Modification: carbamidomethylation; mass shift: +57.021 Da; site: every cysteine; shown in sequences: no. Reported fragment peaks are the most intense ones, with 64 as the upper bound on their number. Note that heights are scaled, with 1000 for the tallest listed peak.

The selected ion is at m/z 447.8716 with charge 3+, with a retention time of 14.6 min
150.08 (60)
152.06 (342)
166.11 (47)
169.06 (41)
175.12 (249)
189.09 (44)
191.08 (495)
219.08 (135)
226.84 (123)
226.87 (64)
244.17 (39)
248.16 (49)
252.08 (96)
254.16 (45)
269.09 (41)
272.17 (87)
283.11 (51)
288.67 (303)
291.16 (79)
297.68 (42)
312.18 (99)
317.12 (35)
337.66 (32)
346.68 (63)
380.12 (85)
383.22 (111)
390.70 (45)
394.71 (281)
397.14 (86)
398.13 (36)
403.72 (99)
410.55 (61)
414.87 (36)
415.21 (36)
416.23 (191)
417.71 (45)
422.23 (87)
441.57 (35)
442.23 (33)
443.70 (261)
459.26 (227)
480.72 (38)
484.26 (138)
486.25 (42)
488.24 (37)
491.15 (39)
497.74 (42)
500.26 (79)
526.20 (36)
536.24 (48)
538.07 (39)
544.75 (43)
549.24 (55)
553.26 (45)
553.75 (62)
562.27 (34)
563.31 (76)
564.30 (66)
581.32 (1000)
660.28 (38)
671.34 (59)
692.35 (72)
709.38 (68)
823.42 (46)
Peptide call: SMEGNNQPTAHR, 0.99
Chemical formula: C52H84N20O20S | Calculated mass: 1340.5891 Da | Share of listed intensity explained: 41% | Cleavages seen: 9 of 11 | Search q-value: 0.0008 | Cleavage: one end was not made by the enzyme | Residues the ladder does not order: S1-M2, G4-N5
Ions assigned: 581.32 (y(5)), 191.08 (a(2)), 175.12 (y(1)), 484.26 (y(4)), 219.08 (b(2)), 383.22 (y(3)), 312.18 (y(2)), 291.16 (y(5) 2+), 692.35 (y(6)-NH3), 709.38 (y(6)), 346.68 (y(6)-NH3 2+), 553.75 (y(10)-NH3 2+), 823.42 (y(7)), 553.26 (y(10)-H2O 2+), 497.74 (y(9) 2+), 562.27 (y(10) 2+)

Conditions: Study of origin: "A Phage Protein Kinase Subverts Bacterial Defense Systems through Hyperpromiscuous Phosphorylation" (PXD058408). Sample organism: Escherichia coli. The sample: material: cells. Digest: trypsin. Fragment ions were generated by HCD.